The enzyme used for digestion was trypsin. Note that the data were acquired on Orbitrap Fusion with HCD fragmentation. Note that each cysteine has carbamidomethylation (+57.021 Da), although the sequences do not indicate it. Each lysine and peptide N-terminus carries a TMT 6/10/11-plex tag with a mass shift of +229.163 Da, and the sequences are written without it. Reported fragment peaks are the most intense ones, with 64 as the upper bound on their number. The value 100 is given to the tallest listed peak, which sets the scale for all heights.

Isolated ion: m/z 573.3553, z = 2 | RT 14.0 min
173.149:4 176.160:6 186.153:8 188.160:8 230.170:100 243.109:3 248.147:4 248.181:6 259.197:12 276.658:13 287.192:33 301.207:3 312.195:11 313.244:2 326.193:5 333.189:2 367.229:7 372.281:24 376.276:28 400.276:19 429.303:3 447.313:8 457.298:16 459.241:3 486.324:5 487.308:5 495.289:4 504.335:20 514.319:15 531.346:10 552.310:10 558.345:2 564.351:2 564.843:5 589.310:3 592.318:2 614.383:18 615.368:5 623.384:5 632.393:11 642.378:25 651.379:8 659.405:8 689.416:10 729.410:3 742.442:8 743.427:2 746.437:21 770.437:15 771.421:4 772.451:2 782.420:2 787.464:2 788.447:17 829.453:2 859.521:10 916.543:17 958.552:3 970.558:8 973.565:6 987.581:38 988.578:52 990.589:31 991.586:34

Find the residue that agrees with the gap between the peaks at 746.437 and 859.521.
Between the peaks lies a gap of 113.084, matching leucine or isoleucine (L/I), for which the residue mass is 113.084.

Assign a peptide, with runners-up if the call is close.
#1 GLGGQQK (0.99)

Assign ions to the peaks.
230.170,intact tag
243.109,internal GGQ
259.197,a1
287.192,b1
372.281,a2
376.276,y1
400.276,b2
429.303,a3
457.298,b3
486.324,y2-H2O
487.308,y2-NH3
504.335,y2
514.319,b4
564.351,precursor-H2O++
564.843,precursor-NH3++
614.383,y3-H2O
615.368,y3-NH3
632.393,y3
642.378,b5
689.416,y4
729.410,y5-NH3
742.442,a6
746.437,y5
770.437,b6
859.521,y6

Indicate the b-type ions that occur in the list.
b1, b2, b3, b4, b5 and b6.

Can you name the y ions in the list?
y1, y2, y3, y4, y5 and y6.

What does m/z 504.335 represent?
The peak at m/z 504.335 is assigned to y2, which represents the last 2 residues (QK), charge 1+.

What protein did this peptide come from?
Sodium-driven chloride bicarbonate exchanger (Slc4a10, Q80ZA5), residues 286 to 292.